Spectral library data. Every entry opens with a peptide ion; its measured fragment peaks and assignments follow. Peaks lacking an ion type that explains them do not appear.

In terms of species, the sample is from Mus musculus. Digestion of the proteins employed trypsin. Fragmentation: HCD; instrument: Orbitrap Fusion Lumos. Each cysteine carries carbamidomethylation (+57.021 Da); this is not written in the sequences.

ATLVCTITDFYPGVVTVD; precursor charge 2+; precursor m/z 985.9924
-----
686.372 , 100.0 = y7
201.123 , 42.8 = VT internal
1285.612 , 42.1 = b11
1267.601 , 37.9 = b11-H2O
353.218 , 35.9 = PGVV internal
173.128 , 35.6 = VT-CO internal
268.166 , 35.6 = b3-H2O
254.150 , 35.1 = PGV internal
1122.549 , 30.7 = b10
849.436 , 28.4 = y8
741.396 , 26.0 = b7-H2O
233.113 , 24.8 = y2
1104.539 , 23.7 = b10-H2O
454.266 , 22.3 = PGVVT internal
385.245 , 22.0 = b4
975.482 , 20.5 = b9
759.406 , 18.0 = b7
155.081 , 14.9 = b2-H2O
334.161 , 14.1 = y3
628.312 , 13.0 = b6-H2O
553.334 , 11.8 = PGVVTV internal
286.176 , 11.4 = b3
1439.688 , 11.0 = b13
646.323 , 10.9 = b6
433.229 , 10.6 = y4
545.275 , 9.9 = b5
357.250 , 9.4 = a4
957.470 , 8.3 = b9-H2O
842.442 , 7.9 = b8-H2O
183.113 , 6.9 = VT-H2O internal
668.361 , 6.9 = y7-H2O
1538.755 , 5.9 = b14
860.453 , 5.4 = b8
1094.554 , 5.0 = a10
1257.620 , 4.9 = a11
731.410 , 4.1 = a7
474.238 , 3.9 = TLVC internal
-----
Confidence: 99%

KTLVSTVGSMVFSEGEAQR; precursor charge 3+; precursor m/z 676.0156
-----
923.421 , 100.0 = y8
776.352 , 94.2 = y7
560.278 , 70.0 = y5
1004.544 , 54.1 = b10
689.321 , 42.9 = y6
1103.612 , 34.5 = b11
873.503 , 23.8 = b9
855.494 , 22.8 = b9-H2O
1022.489 , 22.1 = y9
986.534 , 16.1 = b10-H2O
374.215 , 13.4 = y3
462.214 , 10.7 = y8²⁺
175.119 , 10.0 = y1
905.409 , 9.7 = y8-H2O
1085.595 , 9.4 = b11-H2O
503.258 , 9.2 = y4
786.470 , 8.0 = b8
442.302 , 7.6 = b4
187.144 , 7.0 = TL-CO internal
207.113 , 7.0 = FS-CO internal
428.251 , 7.0 = b9-H2O²⁺
729.451 , 6.6 = b7
758.340 , 6.4 = y7-H2O
215.139 , 6.0 = TL internal
502.778 , 5.1 = b10²⁺
671.311 , 5.0 = y6-H2O
303.177 , 4.8 = y2
235.107 , 4.5 = FS internal
189.086 , 4.4 = ST internal
173.128 , 3.6 = TV-CO internal
453.207 , 3.6 = y8-H2O²⁺
318.147 , 3.1 = SMV internal
219.149 , 3.0 = VF-CO internal
201.123 , 2.7 = TV internal
247.144 , 2.4 = VF internal
-----
Confidence: 99%

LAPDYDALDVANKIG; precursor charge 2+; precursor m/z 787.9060
-----
695.845 , 100.0 = y13²⁺
491.177 , 45.4 = PDYD internal
1390.681 , 35.1 = y13
675.298 , 30.3 = b6
716.393 , 26.1 = y7
1178.600 , 24.9 = y11
562.213 , 22.9 = PDYDA internal
502.298 , 22.8 = y5
157.133 , 22.2 = a2
1015.541 , 21.5 = y10
829.477 , 20.5 = y8
185.128 , 20.3 = b2
1293.630 , 17.8 = y12
900.513 , 17.3 = y9
376.150 , 17.1 = PDY internal
601.366 , 15.1 = y6
317.218 , 13.6 = y3
431.261 , 10.8 = y4
687.334 , 10.7 = y13-NH3²⁺
189.123 , 9.8 = y2
731.363 , 9.6 = y14²⁺
314.182 , 9.5 = ANK internal
427.266 , 7.7 = ANKI internal
647.302 , 7.6 = a6
413.249 , 6.1 = y4-H2O
746.336 , 5.9 = b7
686.841 , 5.0 = y13-H2O²⁺
328.185 , 4.8 = LDV internal
859.420 , 4.8 = b8
718.341 , 4.6 = a7
284.124 , 4.3 = APD internal
1461.718 , 4.3 = y14
356.229 , 4.2 = NKI internal
1161.572 , 4.0 = y11-NH3
1373.649 , 3.9 = y13-NH3
136.076 , 3.5 = imm. Y
400.181 , 3.4 = DVAN internal
-----
Confidence: 99%

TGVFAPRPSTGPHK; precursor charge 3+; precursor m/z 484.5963
-----
597.822 , 100.0 = y11²⁺
129.102 , 56.2 = y1-H2O
515.287 , 50.4 = y10-H2O²⁺
675.867 , 43.8 = y13²⁺
524.288 , 33.8 = y10²⁺
488.769 , 33.0 = y9²⁺
159.076 , 27.9 = b2
588.817 , 26.5 = y11-H2O²⁺
647.356 , 25.3 = y12²⁺
258.145 , 14.8 = b3
147.113 , 13.7 = y1
131.081 , 8.9 = a2
976.527 , 8.3 = y9
723.375 , 7.2 = y7
666.863 , 6.5 = y13-H2O²⁺
240.134 , 5.9 = b3-H2O
130.086 , 5.9 = y1-NH3
284.171 , 5.4 = y2
-----
Confidence: 99%